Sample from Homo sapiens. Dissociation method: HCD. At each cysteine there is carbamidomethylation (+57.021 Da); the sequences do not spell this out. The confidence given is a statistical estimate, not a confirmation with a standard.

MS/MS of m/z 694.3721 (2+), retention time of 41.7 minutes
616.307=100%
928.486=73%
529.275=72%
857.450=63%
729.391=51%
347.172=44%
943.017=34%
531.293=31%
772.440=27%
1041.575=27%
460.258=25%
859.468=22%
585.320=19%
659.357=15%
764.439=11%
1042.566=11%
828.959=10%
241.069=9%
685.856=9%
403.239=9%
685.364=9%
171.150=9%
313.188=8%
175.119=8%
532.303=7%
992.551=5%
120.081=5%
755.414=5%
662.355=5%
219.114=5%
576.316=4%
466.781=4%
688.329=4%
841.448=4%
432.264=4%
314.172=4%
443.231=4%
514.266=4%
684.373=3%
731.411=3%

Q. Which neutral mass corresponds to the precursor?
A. Multiplying (m/z − 1.00728) by 2 gives a neutral mass of 1386.730 Da.

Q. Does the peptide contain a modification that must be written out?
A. No, none.

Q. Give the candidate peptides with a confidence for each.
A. FAQLAQLSPQER - high, 99%

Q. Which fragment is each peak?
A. 120.081 imm F; 175.119 y1; 219.114 b2; 313.188 internal-AQL; 347.172 b3; 432.264 a4; 443.231 b4-17; 460.258 b4; 514.266 b5-17; 529.275 y4; 531.293 b5; 576.316 y10-18^2+; 585.320 y10^2+; 616.307 y5; 659.357 b6; 685.364 p-18^2+; 685.856 p-17^2+; 729.391 y6; 755.414 b7-17; 772.440 b7; 857.450 y7; 859.468 b8; 928.486 y8; 1041.575 y9

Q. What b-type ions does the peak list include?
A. b2, b3, b4, b5, b6, b7 and b8.

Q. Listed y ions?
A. y1, y4, y5, y6, y7, y8, y9 and y10.